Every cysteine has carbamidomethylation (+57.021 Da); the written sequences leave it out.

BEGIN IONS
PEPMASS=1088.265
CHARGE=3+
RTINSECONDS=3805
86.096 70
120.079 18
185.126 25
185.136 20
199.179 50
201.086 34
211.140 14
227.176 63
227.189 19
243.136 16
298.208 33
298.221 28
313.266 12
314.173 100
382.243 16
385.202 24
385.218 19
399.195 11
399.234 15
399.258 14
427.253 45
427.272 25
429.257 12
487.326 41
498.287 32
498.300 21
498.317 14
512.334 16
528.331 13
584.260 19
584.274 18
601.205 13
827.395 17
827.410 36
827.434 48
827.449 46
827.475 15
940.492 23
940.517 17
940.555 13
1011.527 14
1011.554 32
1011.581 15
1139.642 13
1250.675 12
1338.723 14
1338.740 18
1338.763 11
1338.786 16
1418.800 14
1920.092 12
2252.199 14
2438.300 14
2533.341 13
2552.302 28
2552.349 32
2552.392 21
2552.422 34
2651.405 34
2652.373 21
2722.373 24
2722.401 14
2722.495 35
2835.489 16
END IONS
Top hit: ILAELAVNDANAFAALVEVAQKALPSDVNAPK
Probability: 90%
Mods: none; Chemical formula: C146H240N38O46; Calculated monoisotopic mass: 3261.7609 Da; Share of listed intensity explained: 37%; Bond coverage: 9 of 31; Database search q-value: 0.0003; Protein's organism: Streptomyces globisporus; Observed mass: 3261.773 Da
Ion assignments: immonium L/I 86.10, immonium F 120.08, a(2)+ 199.18, b(2)+ 227.18, b(3)+ 298.21, int. LAE 314.17, int. AQKA 399.23, a(4)+ 399.26, b(4)+ 427.25, y(8)+ 827.43, y(9)+ 940.52, y(10)+ 1011.55, y(11)+ 1139.64, y(12)-NH3+ 1250.68, y(13)+ 1338.74, b(22)+ 2252.20, y(26)+ 2652.37

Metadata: The sample comes from Streptomyces globisporus. Experimental condition: strain: M1 (rhizosphere isolate); material: mycelium (intracellular proteins); time: 3 days; extract: tryptic/Lys-C peptides of TCA-precipitated protein. The protein sample was treated with trypsin for digestion. Analysis was carried out on TripleTOF 5600.